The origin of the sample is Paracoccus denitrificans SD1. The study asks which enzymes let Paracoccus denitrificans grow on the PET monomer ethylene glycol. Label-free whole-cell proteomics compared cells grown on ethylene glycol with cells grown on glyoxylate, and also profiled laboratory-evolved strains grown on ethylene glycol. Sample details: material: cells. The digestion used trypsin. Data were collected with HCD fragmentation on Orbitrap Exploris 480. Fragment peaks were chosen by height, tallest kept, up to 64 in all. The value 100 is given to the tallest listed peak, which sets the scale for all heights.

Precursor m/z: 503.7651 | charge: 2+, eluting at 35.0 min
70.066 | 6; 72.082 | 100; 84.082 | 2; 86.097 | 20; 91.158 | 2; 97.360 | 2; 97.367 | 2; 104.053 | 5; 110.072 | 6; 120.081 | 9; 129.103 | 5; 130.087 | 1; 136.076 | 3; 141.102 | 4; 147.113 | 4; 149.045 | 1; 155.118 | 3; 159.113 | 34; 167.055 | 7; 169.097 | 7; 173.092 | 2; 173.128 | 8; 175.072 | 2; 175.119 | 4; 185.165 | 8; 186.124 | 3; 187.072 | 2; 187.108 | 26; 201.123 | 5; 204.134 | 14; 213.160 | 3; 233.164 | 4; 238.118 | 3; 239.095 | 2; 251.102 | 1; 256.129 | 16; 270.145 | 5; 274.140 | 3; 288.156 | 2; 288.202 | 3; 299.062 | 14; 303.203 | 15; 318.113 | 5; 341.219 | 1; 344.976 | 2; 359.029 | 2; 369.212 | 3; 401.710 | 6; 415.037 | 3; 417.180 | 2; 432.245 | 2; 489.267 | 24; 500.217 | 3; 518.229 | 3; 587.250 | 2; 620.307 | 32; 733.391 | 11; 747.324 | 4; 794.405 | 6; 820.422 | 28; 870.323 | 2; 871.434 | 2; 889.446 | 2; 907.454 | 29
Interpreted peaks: 72.082 -> V immonium | 159.113 -> a(2) | 620.307 -> y(6) | 907.454 -> y(9) | 820.422 -> y(8) | 187.108 -> b(2) | 489.267 -> y(5) | 86.097 -> L/I immonium | 256.129 -> b(3)-H2O | 303.203 -> y(3) | 204.134 -> y(2) | 733.391 -> y(7) | 173.128 -> int(SL-CO) | 169.097 -> b(2)-H2O | 401.710 -> y(8)-H2O(2+) | 201.123 -> int(SL) | 104.053 -> M immonium | 318.113 -> int(MGE) | 129.103 -> y(1)-H2O | 270.145 -> int(SSL-H2O) | 147.113 -> y(1) | 274.140 -> b(3) | 186.124 -> y(2)-H2O | 369.212 -> b(4)-H2O | 432.245 -> y(4) | 889.446 -> y(9)-H2O | 84.082 -> K-NH3 immonium | 288.156 -> int(SSL) | 417.180 -> int(MGEV) | 187.072 -> int(GE) | 175.072 -> int(SS) | 130.087 -> y(1)-NH3
Best hit: VSSLMGEVGK [confident, 99%]
Calculated monoisotopic mass: 1005.5165 Da
Matched intensity: 78%
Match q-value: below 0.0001
Measured neutral mass: 1005.516 Da